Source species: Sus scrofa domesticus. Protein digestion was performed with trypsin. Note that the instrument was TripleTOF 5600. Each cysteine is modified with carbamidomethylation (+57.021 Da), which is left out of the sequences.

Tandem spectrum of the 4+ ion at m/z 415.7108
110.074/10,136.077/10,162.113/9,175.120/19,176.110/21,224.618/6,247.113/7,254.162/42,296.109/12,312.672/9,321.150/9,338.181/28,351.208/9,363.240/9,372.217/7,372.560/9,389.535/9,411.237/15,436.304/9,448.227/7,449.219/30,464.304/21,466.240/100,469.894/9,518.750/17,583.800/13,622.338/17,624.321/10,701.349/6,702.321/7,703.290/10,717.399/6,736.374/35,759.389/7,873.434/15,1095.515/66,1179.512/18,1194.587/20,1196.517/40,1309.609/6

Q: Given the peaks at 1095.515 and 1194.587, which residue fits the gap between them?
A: A gap of 99.072 fits valine (V), residue mass 99.068.

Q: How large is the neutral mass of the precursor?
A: Result 1658.814 Da; calc: (m/z − 1.00728) × 4.

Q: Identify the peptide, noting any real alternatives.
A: RPPLCYHNGVQYR (99%)

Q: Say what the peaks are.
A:
466.240 y3
1095.515 b9
254.162 b2
1196.517 y9
736.374 y6
449.219 y3-NH3
338.181 y2
464.304 b4
176.110 b3^2
1194.587 b10
175.120 y1
1179.512 y9-NH3
622.338 y5
518.750 y8^2
873.434 y7
110.074 immonium H
136.077 immonium Y
624.321 b5
312.672 b5^2
351.208 b3
436.304 a4
321.150 y2-NH3
448.227 y3-H2O
1309.609 y10

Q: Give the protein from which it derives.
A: Thrombospondin-1 (THBS1, A0A8D1EM25), residues 434 to 446; it is shared, with other genes numbering 2.